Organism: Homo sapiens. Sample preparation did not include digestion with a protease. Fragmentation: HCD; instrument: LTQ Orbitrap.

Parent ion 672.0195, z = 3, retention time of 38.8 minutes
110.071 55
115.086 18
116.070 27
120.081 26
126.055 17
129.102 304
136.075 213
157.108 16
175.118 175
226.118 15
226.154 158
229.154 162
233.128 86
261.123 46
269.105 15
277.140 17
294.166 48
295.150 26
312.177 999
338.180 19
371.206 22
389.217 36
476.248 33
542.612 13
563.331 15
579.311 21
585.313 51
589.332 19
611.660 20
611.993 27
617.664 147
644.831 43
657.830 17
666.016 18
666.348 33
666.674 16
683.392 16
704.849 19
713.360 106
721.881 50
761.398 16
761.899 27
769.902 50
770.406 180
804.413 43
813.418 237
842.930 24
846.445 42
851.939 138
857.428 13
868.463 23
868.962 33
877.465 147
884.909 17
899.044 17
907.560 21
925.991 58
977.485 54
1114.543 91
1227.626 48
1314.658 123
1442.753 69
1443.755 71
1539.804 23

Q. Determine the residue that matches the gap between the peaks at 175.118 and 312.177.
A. The spacing comes out at 137.059. That corresponds to histidine (H), residue mass 137.059.

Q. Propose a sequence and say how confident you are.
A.
* YPKSLHMYANRLLDHR: 99%

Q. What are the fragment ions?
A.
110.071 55 [H immonium]
115.086 18 [unknown]
116.070 27 [unknown]
120.081 26 [unknown]
126.055 17 [unknown]
129.102 304 [unknown]
136.075 213 [Y immonium]
157.108 16 [y1-H2O]
175.118 175 [y1]
226.118 15 [unknown]
226.154 158 [internal PK]
229.154 162 [unknown]
233.128 86 [a2]
261.123 46 [b2]
269.105 15 [internal HM]
277.140 17 [unknown]
294.166 48 [y2-H2O]
295.150 26 [y2-NH3]
312.177 999 [y2]
338.180 19 [internal SLH]
371.206 22 [b3-H2O]
389.217 36 [b3]
476.248 33 [b4]
542.612 13 [y13^3]
563.331 15 [internal PKSLH]
579.311 21 [y9^2]
585.313 51 [y14^3]
589.332 19 [b5]
611.660 20 [unknown]
611.993 27 [unknown]
617.664 147 [y15^3]
644.831 43 [y10^2]
657.830 17 [unknown]
666.016 18 [precursor-H2O^3]
666.348 33 [precursor-NH3^3]
666.674 16 [unknown]
683.392 16 [unknown]
704.849 19 [y11-NH3^2]
713.360 106 [y11^2]
721.881 50 [unknown]
761.398 16 [unknown]
761.899 27 [unknown]
769.902 50 [y12^2]
770.406 180 [unknown]
804.413 43 [y13-H2O^2]
813.418 237 [y13^2]
842.930 24 [b14-H2O^2]
846.445 42 [unknown]
851.939 138 [b14^2]
857.428 13 [b7]
868.463 23 [y14-H2O^2]
868.962 33 [y14-H2O^2 iso1]
877.465 147 [y14^2]
884.909 17 [unknown]
899.044 17 [unknown]
907.560 21 [unknown]
925.991 58 [y15^2]
977.485 54 [unknown]
1114.543 91 [unknown]
1227.626 48 [unknown]
1314.658 123 [unknown]
1442.753 69 [unknown]
1443.755 71 [unknown]
1539.804 23 [unknown]